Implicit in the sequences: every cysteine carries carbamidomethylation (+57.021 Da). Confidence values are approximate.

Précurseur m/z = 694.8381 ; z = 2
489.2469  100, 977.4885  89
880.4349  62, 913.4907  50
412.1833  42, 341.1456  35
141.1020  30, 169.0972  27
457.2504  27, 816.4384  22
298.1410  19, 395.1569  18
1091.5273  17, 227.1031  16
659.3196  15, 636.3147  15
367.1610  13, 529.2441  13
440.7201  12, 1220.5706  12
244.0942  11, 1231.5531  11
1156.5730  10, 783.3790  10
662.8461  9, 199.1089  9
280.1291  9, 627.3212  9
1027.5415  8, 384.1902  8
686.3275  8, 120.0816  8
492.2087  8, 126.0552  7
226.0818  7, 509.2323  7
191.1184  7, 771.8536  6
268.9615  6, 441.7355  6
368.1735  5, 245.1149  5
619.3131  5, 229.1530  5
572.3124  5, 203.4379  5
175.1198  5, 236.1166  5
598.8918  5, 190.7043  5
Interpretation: APENPPFGVM[Oxidation]SAR
Certainty: 0.99
Elemental formula: C60H93N17O19S | Monoisotopic mass: 1387.6554 Da | Intensity explained: 85% | Bonds covered: 8 of 12 | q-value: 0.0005 | Protein match: DNA, SC005 (AO090005000897, Q2URB2) | Location: 21-33 | Protein's organism: Aspergillus oryzae | Neutral mass: 1387.662 Da | Specificity: one end was not made by the enzyme | Order not shown by the fragments: G8-A12
Ions assigned: y(1) 175.1198 | y(6) 636.3147 | y(7) 783.3790 | y(8) 880.4349 | y(8)++ 440.7201 | y(9) 977.4885 | y(9)++ 489.2469 | y(10) 1091.5273 | y(11) 1220.5706 | y(12)++ 659.3196 | b(2) 169.0972 | b(3) 298.1410 | b(4) 412.1833 | b(5) 509.2323 | y(6)-CH4SO 572.3124 | y(8)-CH4SO 816.4384 | y(9)-CH4SO 913.4907 | y(9)-CH4SO++ 457.2504 | y(11)-CH4SO 1156.5730 | y(12)-CH4SO++ 627.3212 | b(3)-H2O 280.1291 | b(4)-NH3 395.1569 | b(5)-NH3 492.2087 | a(2) 141.1020 | a(4) 384.1902 | precursor-NH3++ 686.3275 | internal-PE-CO 199.1089 | internal-EN-H2O 226.0818 | internal-PE 227.1031 | internal-EN 244.0942 | internal-PEN 341.1456 | imm(F) 120.0816

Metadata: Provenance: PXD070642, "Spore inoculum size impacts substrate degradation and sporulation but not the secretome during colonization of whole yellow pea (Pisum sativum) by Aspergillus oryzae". The study covers Lathyrus oleraceus and Aspergillus oryzae RIB40. Experimental condition: material: aqueous extract of colonized pea; time: 7 days; medium: whole yellow pea (solid-state fermentation). Protease: trypsin. Data were collected on Orbitrap Exploris 480.